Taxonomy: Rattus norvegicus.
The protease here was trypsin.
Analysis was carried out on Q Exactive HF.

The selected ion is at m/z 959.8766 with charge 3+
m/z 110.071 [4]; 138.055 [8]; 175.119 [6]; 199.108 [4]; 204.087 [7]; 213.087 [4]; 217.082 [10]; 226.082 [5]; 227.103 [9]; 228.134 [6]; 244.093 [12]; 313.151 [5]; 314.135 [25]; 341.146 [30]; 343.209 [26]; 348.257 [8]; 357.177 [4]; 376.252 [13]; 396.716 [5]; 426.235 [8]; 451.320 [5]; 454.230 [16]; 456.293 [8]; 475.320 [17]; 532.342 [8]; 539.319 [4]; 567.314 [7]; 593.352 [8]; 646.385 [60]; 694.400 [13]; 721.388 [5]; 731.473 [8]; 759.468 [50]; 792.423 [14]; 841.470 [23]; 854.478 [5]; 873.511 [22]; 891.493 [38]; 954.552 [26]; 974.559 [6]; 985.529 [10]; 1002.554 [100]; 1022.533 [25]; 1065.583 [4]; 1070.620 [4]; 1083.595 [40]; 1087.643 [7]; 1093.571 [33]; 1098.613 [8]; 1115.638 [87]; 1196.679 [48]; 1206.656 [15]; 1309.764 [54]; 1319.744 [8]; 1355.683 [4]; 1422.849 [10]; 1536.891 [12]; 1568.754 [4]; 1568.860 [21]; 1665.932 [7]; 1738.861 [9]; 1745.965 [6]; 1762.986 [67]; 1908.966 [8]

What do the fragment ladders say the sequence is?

The precursor ion (m/z 959.8766, charge 3+) has a neutral mass of 2876.608 Da.

y series | from C-terminus | start H2O + H+ (19.018):
y1 175.119: +156.101 = R
y3 343.209: +168.090 = a mass that would fit A + P
y4 456.293: +113.084 = L/I
y5 593.352: +137.059 = H
y6 694.400: +101.048 = T
y7 841.470: +147.070 = F
y8 954.552: +113.082 = L/I
y9 1083.595: +129.043 = E
y10 1196.679: +113.084 = L/I
y11 1309.764: +113.085 = L/I
y12 1422.849: +113.085 = L/I
y13 1536.891: +114.042 = N
y14 1665.932: +129.041 = E
y15 1762.986: +97.054 = P
Remainder from the last y ion to MH+: 1114.63 = an open gap

b ladder, read from the N-terminal end, beginning with a proton (1.007):
b1 376.252: +375.245 = A with the terminal +304.21
b2 475.320: +99.068 = V
b3 532.342: +57.022 = G
b4 646.385: +114.043 = N
b5 759.468: +113.083 = L/I
b6 873.511: +114.043 = N
b7 1002.554: +129.043 = E
b8 1115.638: +113.084 = L/I
b 1568.860: +453.222 = an open gap

Result: (+304.21)-AVGNLNELPENLLLELFTHL[gap 168.090]R, incomplete where a mass is shown. Each L may be isoleucine.

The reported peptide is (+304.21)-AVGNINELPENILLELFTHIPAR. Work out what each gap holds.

Gap 168.090 -> PA (168.090)
Its calculated mass is 2876.608 Da, and the precursor gives 2876.608.

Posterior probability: 0.99
Peaks accounted for: 110.071 [imm. H]; 175.119 [y(1)]; 199.108 [int. PE-CO]; 226.082 [int. NE-H2O]; 227.103 [int. PE]; 228.134 [int. NI]; 244.093 [int. NE]; 341.146 [int. PEN]; 343.209 [y(3)]; 348.257 [a(1)]; 357.177 [int. INE]; 376.252 [b(1)]; 454.230 [int. NELP]; 456.293 [y(4)]; 475.320 [b(2)]; 532.342 [b(3)]; 567.314 [int. PENIL]; 593.352 [y(5)]; 646.385 [b(4)]; 694.400 [y(6)]; 731.473 [a(5)]; 759.468 [b(5)]; 841.470 [y(7)]; 873.511 [b(6)]; 954.552 [y(8)]; 974.559 [a(7)]; 985.529 [b(7)-NH3]; 1002.554 [b(7)]; 1065.583 [y(9)-H2O]; 1083.595 [y(9)]; 1087.643 [a(8)]; 1098.613 [b(8)-NH3]; 1115.638 [b(8)]; 1196.679 [y(10)]; 1309.764 [y(11)]; 1422.849 [y(12)]; 1536.891 [y(13)]; 1568.860 [b(12)]; 1665.932 [y(14)]; 1745.965 [y(15)-NH3]; 1762.986 [y(15)]